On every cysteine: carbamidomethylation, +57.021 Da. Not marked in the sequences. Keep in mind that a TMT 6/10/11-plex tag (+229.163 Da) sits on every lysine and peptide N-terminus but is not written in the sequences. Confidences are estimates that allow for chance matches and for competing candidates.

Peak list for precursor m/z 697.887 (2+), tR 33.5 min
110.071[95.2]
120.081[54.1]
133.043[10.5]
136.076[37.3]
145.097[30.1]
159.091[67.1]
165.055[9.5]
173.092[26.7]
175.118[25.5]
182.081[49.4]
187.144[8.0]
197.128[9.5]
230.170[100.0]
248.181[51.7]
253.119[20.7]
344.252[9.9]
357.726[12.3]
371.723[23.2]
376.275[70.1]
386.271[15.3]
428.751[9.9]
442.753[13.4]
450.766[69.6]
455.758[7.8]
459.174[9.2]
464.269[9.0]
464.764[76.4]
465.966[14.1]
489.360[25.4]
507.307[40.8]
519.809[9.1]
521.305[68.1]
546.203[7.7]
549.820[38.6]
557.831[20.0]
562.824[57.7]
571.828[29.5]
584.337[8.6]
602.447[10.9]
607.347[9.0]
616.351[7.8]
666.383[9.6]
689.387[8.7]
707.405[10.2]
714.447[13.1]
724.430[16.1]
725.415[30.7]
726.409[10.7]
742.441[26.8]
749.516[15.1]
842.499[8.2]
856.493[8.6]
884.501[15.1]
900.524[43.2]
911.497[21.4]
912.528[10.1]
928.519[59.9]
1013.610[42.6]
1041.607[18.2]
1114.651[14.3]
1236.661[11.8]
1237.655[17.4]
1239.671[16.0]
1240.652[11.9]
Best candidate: RAPSTWLTAY
Confidence: 99%
Could also be: none found
Modifications: only the fixed ones
Elemental formula: C62[13C]4H100N15[15N]O17
Intensity explained: 49%
Bonds covered: 6 of 9
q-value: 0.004
Observed mass: 1393.759 Da
Order taken from the database: A2-T5
Assigned peaks:
  136.076 immonium Y
  159.091 immonium W
  182.081 y1
  230.170 intact tag
  253.119 y2
  371.723 b5++
  386.271 b1
  455.758 b6-H2O++
  464.764 b6++
  521.305 b7++
  562.824 b8-H2O++
  571.828 b8++
  607.347 b9++
  714.447 a5
  724.430 b5-H2O
  725.415 b5-NH3
  742.441 b5
  900.524 a6
  911.497 b6-NH3
  928.519 b6
  1013.610 a7
  1041.607 b7

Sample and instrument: Sample source (organism): Homo sapiens. Sample details: material: vitreous humor. The digest was prepared with trypsin. Acquisition details: instrument Orbitrap Exploris 480, fragmentation HCD.